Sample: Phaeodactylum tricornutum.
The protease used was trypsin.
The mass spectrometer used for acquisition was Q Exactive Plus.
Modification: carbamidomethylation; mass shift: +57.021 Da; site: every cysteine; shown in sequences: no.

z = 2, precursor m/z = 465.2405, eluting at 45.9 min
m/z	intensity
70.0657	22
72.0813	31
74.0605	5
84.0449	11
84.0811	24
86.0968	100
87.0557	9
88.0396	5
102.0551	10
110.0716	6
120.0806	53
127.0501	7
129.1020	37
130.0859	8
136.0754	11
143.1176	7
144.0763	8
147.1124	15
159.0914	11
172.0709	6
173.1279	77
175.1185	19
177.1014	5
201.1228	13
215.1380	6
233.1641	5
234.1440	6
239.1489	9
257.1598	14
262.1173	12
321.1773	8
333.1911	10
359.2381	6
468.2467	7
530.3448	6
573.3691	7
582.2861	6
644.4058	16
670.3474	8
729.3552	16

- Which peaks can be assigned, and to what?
  147.11 y1, 234.14 y2, 321.18 y3, 468.25 y4, 582.29 y5, 729.36 y6, 201.12 b2, 129.10 y1-H2O, 130.09 y1-NH3, 173.13 a2, 262.12 int. FN, 84.08 imm(K-NH3), 86.10 imm(L/I), 87.06 imm(N), 120.08 imm(F)

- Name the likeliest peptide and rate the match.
  SLFNFSSK
Confidence in the match: confident, 99%

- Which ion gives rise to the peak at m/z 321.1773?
  The annotation at m/z 321.1773 is y3, which stands for the last 3 residues (SSK), charge 1+.

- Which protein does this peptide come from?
  RNA helicase (PHATRDRAFT_21388, B7G2L8), residues 1550 to 1557.

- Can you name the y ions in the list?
  y1, y2, y3, y4, y5 and y6.

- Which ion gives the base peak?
  m/z: 86.0968 | Ion: imm(L/I) | Description: the immonium ion of leucine or isoleucine